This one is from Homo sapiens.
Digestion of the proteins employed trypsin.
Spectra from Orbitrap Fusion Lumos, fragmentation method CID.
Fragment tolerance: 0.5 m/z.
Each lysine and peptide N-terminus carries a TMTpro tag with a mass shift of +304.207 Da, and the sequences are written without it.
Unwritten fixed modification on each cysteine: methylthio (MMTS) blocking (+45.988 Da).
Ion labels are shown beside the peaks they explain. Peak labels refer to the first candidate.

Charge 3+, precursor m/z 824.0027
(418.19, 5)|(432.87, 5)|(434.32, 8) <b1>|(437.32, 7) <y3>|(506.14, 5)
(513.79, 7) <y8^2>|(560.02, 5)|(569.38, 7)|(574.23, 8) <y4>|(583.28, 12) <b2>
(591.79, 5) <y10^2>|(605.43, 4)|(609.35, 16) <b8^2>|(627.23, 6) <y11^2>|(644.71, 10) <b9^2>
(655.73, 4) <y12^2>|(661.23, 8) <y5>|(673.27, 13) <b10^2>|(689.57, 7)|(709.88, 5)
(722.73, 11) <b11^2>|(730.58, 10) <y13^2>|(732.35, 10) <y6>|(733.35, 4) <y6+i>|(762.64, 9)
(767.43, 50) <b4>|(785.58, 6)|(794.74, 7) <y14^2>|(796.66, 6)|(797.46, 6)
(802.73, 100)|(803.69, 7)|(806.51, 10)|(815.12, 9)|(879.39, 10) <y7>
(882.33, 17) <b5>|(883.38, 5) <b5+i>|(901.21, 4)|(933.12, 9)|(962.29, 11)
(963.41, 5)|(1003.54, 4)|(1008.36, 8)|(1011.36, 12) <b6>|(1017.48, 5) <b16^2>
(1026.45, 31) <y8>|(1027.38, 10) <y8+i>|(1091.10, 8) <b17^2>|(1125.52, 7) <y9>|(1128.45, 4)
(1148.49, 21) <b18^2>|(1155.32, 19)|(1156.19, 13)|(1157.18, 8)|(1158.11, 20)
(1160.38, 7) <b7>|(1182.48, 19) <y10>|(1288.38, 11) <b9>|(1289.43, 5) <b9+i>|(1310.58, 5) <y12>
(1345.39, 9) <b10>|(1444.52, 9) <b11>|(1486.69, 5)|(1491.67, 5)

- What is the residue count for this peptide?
  Residues: 19.

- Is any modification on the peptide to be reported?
  Yes. Present: oxidation on M13.

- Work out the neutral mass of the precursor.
  From (m/z − 1.00728) × 3 we get 2468.986 Da.

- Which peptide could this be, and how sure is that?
  ECPSDECGAGVFM(ox)ASHFDR
Confidence: near certain
Next best: none found

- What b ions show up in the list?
  b1, b2, b4, b5, b6, b7, b8, b9, b10, b11, b16, b17 and b18.

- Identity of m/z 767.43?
  m/z 767.43 is due to b4, that is, the first 4 residues (ECPS), charge 1+.